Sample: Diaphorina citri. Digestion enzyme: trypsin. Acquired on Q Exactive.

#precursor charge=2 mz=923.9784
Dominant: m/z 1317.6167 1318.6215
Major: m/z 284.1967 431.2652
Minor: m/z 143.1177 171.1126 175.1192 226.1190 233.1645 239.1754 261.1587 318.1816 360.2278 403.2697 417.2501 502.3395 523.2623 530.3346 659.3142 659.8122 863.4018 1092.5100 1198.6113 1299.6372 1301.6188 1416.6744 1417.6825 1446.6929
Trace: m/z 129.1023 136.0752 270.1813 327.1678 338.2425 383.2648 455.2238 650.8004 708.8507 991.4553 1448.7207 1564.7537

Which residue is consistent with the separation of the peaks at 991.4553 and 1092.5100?
Peak-to-peak difference 101.0547; matches threonine (T), residue mass 101.0477.

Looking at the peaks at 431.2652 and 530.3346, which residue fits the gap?
Observed difference: 99.0694. Matching residue: valine (V). Residue mass: 99.0684.

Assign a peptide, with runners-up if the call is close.
1. AVLFVPQTQPQDSFNR (very strong)

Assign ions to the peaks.
175.1192 is y1 +R; 523.2623 is y4 +SFN; 863.4018 is y7 +PQD; 991.4553 is y8 +Q; 1092.5100 is y9 +T; 1317.6167 is y11 +PQ; 659.3142 is y11^2+; 1416.6744 is y12 +V; 708.8507 is y12^2+; 171.1126 is b2 +AV; 284.1967 is b3 +L; 431.2652 is b4 +F; 530.3346 is b5 +V; 650.8004 is y11-17^2+; 143.1177 is a2; 403.2697 is a4; 502.3395 is a5; 226.1190 is internal-PQ; 233.1645 is internal-LF-28; 261.1587 is internal-LF; 327.1678 is internal-PQT; 360.2278 is internal-VLF; 455.2238 is internal-PQTQ; 659.8122 is y11^2+ M+1; 1318.6215 is y11 M+1

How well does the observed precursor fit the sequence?
From the calculated m/z, 923.9759, an error of +2.7 ppm follows.

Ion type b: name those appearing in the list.
b2, b3, b4 and b5.

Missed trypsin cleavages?
None present.